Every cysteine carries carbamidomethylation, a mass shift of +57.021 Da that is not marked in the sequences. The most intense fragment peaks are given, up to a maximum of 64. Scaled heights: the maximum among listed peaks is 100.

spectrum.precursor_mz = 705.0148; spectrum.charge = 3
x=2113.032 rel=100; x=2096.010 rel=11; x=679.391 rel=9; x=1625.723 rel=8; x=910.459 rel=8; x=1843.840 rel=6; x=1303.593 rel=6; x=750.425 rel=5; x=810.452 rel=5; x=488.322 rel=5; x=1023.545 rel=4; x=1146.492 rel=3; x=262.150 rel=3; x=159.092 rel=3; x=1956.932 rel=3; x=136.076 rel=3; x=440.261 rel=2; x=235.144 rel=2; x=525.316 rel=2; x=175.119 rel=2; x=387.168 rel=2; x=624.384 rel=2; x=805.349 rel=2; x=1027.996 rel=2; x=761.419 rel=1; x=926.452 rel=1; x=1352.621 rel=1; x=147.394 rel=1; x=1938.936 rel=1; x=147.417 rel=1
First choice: RLPSAVADNAGYDSADLISR, carrying a sodium ion in place of a proton (+21.982 Da) at an undetermined site
Estimated confidence: 0.40
Other contenders: another sequence or form 0.60
Neutral mass: 2112.023 Da
Identified fragments:
x=2113.032 rel=100 label=parent; x=2096.010 rel=11 label=?; x=679.391 rel=9 label=?; x=1625.723 rel=8 label=b16; x=910.459 rel=8 label=?; x=1843.840 rel=6 label=y18; x=1303.593 rel=6 label=y12; x=750.425 rel=5 label=?; x=810.452 rel=5 label=b8; x=488.322 rel=5 label=y4; x=1023.545 rel=4 label=?; x=1146.492 rel=3 label=?; x=262.150 rel=3 label=y2; x=159.092 rel=3 label=?; x=1956.932 rel=3 label=y19; x=136.076 rel=3 label=imm(Y); x=440.261 rel=2 label=?; x=235.144 rel=2 label=?; x=525.316 rel=2 label=b5; x=175.119 rel=2 label=y1; x=387.168 rel=2 label=?; x=624.384 rel=2 label=b6; x=805.349 rel=2 label=?; x=1027.996 rel=2 label=?; x=761.419 rel=1 label=y7; x=926.452 rel=1 label=b18^2; x=1352.621 rel=1 label=b13; x=147.394 rel=1 label=?; x=1938.936 rel=1 label=b19; x=147.417 rel=1 label=?

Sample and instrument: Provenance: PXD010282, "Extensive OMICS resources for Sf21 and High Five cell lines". Species listed for the study: Spodoptera frugiperda and Trichoplusia ni. Experimental condition: strain: High Five; material: cells; extract: tryptic peptides, high pH reversed-phase prefractionated; method: MaxQuant Andromeda peak list, HCD FTMS. Peptides were generated by digestion with trypsin. Peaks come from MaxQuant's processed lists, in which most multiply charged fragments are given as 1+.